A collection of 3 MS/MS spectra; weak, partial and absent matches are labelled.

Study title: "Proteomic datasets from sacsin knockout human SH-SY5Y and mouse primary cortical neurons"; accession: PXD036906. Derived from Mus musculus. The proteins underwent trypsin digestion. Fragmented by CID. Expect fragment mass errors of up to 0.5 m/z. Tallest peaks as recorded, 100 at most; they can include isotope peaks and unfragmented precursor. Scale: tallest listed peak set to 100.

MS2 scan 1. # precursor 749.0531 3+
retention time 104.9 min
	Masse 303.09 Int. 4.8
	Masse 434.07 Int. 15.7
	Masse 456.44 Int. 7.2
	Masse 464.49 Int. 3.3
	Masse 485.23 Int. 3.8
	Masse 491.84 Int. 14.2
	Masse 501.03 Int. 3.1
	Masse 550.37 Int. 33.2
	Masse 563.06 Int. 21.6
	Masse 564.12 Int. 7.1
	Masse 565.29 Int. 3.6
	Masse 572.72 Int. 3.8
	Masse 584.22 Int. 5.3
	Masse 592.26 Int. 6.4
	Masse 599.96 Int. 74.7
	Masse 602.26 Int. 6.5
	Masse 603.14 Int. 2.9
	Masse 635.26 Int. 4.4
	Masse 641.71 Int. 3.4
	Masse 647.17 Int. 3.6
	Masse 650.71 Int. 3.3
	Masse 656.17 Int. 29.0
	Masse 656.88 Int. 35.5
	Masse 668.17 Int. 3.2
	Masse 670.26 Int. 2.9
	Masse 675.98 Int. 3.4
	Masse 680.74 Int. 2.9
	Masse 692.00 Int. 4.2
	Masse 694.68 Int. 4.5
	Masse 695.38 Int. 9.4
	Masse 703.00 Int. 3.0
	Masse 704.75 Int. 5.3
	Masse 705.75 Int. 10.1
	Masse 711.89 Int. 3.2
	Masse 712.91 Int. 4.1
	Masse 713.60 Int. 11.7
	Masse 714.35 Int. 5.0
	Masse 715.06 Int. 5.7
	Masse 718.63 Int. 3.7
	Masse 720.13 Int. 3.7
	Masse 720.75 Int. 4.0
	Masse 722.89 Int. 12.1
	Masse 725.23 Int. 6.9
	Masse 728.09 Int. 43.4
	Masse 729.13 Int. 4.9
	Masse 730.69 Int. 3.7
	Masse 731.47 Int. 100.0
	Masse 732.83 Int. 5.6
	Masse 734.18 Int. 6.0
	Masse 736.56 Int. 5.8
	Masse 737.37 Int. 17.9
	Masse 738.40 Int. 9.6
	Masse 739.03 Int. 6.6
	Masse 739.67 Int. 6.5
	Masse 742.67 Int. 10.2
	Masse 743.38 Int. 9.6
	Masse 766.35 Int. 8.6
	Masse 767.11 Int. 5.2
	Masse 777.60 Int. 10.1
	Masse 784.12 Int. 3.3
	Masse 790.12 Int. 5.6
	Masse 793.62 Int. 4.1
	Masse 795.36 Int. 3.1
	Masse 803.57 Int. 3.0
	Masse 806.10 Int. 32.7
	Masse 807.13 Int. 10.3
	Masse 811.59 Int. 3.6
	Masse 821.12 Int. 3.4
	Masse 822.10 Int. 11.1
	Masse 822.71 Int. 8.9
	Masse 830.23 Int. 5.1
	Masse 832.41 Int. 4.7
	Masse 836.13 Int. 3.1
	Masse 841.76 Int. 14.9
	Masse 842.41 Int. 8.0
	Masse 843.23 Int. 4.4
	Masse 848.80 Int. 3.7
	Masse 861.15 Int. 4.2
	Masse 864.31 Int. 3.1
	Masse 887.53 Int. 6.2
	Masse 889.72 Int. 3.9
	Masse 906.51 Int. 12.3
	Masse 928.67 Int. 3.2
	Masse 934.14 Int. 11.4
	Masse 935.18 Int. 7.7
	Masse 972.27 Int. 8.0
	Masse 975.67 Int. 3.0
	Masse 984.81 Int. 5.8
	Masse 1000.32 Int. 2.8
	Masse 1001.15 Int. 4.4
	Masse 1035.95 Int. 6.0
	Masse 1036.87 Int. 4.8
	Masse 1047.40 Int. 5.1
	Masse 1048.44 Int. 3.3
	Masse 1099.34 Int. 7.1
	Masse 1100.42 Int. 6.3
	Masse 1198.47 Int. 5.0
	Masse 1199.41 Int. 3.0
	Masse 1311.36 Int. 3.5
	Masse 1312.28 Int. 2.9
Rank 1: (+229.16)-N(+0.98)GAVQAASAVVLQGGEEMQR, 85%
Backbone bonds with an ion: 9 of 19 | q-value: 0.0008
Ions assigned:
m/z 303.09: y2
m/z 434.07: y3
m/z 550.37: b10++
m/z 563.06: y4
m/z 564.12: y4 isotope
m/z 599.96: b11++
m/z 656.17: b12++
m/z 692.00: y5
m/z 777.60: b15++
m/z 806.10: y7
m/z 807.13: y7 isotope
m/z 841.76: b16++
m/z 906.51: b17++
m/z 934.14: y8
m/z 935.18: y8 isotope
m/z 972.27: b18++ or a9
m/z 1000.32: b9
m/z 1047.40: y9
m/z 1048.44: y9 isotope
m/z 1099.34: b10
m/z 1100.42: b10 isotope
m/z 1198.47: b11
m/z 1199.41: b11 isotope

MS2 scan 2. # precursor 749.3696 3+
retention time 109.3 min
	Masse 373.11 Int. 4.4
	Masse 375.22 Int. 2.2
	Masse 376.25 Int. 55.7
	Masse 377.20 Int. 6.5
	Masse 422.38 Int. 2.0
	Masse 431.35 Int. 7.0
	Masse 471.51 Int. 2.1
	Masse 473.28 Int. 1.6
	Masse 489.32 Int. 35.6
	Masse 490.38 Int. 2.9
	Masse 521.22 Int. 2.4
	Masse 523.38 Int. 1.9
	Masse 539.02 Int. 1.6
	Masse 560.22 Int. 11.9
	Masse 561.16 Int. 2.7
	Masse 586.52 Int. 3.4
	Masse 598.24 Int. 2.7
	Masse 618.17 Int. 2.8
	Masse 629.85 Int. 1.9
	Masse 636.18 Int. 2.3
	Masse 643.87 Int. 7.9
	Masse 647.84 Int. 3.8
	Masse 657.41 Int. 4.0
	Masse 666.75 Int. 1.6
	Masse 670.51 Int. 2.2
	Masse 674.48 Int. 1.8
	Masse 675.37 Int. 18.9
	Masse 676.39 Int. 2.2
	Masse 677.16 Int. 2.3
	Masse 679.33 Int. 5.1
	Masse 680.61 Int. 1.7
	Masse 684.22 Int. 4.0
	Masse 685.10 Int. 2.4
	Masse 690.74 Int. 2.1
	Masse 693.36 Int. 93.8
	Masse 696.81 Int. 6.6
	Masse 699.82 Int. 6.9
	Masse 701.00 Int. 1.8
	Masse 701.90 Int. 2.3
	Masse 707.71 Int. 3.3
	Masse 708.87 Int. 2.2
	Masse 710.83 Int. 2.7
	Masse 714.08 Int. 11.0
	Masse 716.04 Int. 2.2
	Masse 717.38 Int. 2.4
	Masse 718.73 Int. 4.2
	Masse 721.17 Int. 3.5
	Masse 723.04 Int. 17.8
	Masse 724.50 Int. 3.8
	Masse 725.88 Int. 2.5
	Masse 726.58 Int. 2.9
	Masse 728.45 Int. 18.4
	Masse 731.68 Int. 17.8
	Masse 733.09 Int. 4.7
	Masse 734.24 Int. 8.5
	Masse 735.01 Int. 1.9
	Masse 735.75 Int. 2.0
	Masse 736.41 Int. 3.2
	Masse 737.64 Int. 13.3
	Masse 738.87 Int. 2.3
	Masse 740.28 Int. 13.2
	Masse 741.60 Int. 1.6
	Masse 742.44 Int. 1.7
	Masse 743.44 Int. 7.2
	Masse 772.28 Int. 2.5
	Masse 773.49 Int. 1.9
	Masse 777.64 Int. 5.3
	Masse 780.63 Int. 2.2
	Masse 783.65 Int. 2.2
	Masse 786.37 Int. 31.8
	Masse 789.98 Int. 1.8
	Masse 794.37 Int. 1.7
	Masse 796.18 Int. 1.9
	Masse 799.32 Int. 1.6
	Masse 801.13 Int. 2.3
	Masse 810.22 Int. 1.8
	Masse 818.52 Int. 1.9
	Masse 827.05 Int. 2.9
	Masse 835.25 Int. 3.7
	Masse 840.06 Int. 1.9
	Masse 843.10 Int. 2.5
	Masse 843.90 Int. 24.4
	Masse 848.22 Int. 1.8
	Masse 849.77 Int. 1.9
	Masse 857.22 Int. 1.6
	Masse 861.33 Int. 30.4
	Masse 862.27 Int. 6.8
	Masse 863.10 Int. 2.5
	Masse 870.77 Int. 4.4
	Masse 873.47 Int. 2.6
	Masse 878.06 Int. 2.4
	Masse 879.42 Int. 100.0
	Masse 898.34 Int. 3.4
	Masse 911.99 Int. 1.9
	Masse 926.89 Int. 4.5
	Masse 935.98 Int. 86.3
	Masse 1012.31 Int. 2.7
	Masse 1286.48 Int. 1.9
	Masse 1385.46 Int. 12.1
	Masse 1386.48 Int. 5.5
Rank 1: (+229.16)-AGYDDFNC(+57.02)NVWDALK(+229.16), 99%
Backbone bonds with an ion: 9 of 14 | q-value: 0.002 | Cleavage: one end was not made by the enzyme
Ions assigned:
m/z 376.25: y1
m/z 377.20: y1 isotope
m/z 489.32: y2
m/z 490.38: y2 isotope
m/z 521.22: b3
m/z 560.22: y3
m/z 561.16: y3 isotope
m/z 636.18: b4
m/z 657.41: y4-H2O
m/z 675.37: y4
m/z 676.39: y4 isotope
m/z 693.36: b10++
m/z 734.24: b5-NH3
m/z 786.37: b11++
m/z 843.90: b12++
m/z 861.33: y5
m/z 862.27: y5 isotope
m/z 879.42: b13++
m/z 898.34: b6
m/z 935.98: b14++
m/z 1012.31: b7
m/z 1385.46: b10
m/z 1386.48: b10 isotope

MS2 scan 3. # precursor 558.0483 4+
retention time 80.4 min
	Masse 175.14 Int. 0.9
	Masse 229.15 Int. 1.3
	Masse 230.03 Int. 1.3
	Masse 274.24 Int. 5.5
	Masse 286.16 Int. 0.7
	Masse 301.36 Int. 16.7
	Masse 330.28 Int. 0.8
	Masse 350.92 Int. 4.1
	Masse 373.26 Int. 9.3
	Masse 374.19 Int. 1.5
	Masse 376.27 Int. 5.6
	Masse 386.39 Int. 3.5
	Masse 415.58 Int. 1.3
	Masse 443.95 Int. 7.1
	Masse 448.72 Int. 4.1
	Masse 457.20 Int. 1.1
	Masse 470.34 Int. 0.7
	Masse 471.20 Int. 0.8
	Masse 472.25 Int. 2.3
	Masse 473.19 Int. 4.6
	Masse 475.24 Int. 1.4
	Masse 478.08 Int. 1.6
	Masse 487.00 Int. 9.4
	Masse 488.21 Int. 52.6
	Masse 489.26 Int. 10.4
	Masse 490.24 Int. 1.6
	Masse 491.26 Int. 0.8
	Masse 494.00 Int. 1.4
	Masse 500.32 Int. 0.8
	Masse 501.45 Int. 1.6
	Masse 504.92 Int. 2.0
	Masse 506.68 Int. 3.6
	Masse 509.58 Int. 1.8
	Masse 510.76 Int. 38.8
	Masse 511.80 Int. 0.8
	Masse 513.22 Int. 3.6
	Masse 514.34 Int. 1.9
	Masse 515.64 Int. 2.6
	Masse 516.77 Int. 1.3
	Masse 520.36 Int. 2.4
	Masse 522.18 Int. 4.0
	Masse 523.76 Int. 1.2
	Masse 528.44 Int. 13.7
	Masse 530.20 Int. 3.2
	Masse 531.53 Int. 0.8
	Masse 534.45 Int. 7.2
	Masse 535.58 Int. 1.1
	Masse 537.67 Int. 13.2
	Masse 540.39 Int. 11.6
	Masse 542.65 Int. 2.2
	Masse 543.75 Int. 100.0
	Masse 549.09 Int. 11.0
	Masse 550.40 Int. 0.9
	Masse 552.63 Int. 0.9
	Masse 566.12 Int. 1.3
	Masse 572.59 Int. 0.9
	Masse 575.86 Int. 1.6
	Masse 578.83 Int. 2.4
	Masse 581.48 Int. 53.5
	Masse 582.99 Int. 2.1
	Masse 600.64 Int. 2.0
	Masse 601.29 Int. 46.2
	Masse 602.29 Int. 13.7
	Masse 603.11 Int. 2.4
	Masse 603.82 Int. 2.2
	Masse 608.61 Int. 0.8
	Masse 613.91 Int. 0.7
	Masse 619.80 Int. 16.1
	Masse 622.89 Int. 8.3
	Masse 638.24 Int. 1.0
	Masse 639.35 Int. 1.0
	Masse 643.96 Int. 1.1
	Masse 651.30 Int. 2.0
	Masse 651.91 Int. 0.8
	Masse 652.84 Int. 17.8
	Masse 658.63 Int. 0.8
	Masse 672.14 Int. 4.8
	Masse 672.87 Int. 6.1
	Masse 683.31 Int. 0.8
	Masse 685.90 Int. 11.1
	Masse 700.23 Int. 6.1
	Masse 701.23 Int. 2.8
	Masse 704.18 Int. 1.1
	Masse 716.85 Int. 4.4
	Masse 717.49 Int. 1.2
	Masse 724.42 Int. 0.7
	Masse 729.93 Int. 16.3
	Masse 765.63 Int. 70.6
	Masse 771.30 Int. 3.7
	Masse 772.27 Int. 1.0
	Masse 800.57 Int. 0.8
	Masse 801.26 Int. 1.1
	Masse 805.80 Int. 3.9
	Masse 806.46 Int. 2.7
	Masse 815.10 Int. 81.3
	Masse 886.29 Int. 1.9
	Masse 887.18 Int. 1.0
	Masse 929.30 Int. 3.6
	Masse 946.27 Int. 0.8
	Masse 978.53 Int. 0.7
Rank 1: (+229.16)-GH(+57.02)YTEGAELVDAVLDVVR, 50%; else (+229.16)-GHYTEGAELVD(+57.02)AVLDVVR, 10%; else (+229.16)-GHYTEGAE(+57.02)LVDAVLDVVR, 10%
Ions assigned under the best match:
m/z 274.24: y2
m/z 301.36: y5++
m/z 373.26: y3
m/z 374.19: y3 isotope
m/z 488.21: y4
m/z 489.26: y4 isotope
m/z 601.29: y5
m/z 602.29: y5 isotope
m/z 622.89: b9++
m/z 700.23: y6
m/z 701.23: y6 isotope
m/z 729.93: b11++
m/z 765.63: b12++
m/z 771.30: y7
m/z 772.27: y7 isotope
m/z 815.10: b13++